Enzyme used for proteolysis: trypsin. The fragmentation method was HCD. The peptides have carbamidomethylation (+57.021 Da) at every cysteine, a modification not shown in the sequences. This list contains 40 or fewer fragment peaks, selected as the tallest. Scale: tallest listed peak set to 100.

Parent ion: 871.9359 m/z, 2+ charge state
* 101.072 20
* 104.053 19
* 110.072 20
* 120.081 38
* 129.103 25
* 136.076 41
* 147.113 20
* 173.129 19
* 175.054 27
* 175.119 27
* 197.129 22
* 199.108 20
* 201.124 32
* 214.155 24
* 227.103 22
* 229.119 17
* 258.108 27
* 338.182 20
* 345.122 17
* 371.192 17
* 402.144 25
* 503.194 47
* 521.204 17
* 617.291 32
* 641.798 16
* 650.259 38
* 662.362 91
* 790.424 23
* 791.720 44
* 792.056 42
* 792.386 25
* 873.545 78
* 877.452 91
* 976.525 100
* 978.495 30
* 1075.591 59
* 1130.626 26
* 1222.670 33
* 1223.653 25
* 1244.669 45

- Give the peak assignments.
  175.119: y1 +R
338.182: y2 +Y
662.362: y5 +PLN
790.424: y6 +Q
877.452: y7 +S
976.525: y8 +V
1075.591: y9 +V
1222.670: y10 +F
175.054: b1 +[+43.0058]-M
521.204: b5
345.122: b3-18
402.144: b4-18
503.194: b5-18
650.259: b6-18
101.072: imm. Q
104.053: imm. M
120.081: imm. F
136.076: imm. Y

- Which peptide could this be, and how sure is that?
  [+43.0058]-MSTGTFVVSQPLNYR - 0.99

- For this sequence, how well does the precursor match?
  The theoretical m/z is 871.9302, which gives an error of +6.6 ppm.

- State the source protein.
  4-trimethylaminobutyraldehyde dehydrogenase (ALDH9A1, P49189), residues 1 to 15.

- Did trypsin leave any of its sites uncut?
  Count: 0.

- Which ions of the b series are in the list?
  b1 and b5.